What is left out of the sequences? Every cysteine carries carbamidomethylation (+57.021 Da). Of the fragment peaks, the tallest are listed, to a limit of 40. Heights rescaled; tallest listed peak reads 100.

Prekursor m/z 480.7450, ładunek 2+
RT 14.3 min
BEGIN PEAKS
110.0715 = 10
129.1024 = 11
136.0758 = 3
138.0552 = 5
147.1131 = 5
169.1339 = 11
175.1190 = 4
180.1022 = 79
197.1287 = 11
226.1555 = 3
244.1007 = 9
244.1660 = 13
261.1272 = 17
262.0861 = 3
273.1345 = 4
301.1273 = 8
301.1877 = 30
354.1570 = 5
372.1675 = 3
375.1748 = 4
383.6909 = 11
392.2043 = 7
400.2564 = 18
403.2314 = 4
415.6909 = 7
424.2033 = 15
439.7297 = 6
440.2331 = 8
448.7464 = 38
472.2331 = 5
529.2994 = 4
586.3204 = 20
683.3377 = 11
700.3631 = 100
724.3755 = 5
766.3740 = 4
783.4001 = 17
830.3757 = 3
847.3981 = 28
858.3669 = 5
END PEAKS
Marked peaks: y1-18 129.1024, y1 147.1131, b2-64 197.1287, y2-18 226.1555, y2 244.1660, b2 261.1272, internal M(ox)N 262.0861, y3 301.1877, b3 375.1748, y8-64(2+) 392.2043, y4 400.2564, y8-17(2+) 415.6909, y8(2+) 424.2033, precursor-64(2+) 448.7464, precursor-17(2+) 472.2331, y5 529.2994, y6 586.3204, y7-17 683.3377, y7 700.3631, y8-64 783.4001, y8-17 830.3757, y8 847.3981
Leading candidate: LM(ox)NGEVGPK
Certainty: 99%
Other candidates: nothing close
Modified residues: oxidation on M2; Precursor mass error: +0.9 ppm; Matched intensity: 67%; Bonds covered: 8 of 8; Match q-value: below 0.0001; Neutral mass: 959.475 Da

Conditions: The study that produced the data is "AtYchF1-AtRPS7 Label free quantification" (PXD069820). In terms of species, the sample is from Arabidopsis thaliana. Label-free proteomics of Arabidopsis seedlings overexpressing AtYchF1 or AtRPS7 in their respective knockdown mutant backgrounds. Lines expressing interaction-deficient mutant forms are included to assess the functional significance of the YchF1–RPS7 interaction, with Columbia wild type as a control. Sample details: material: whole seedlings; time: 11 days old. Proteins were cut into peptides with trypsin. Instrument: Orbitrap Fusion Lumos (fragmentation by HCD).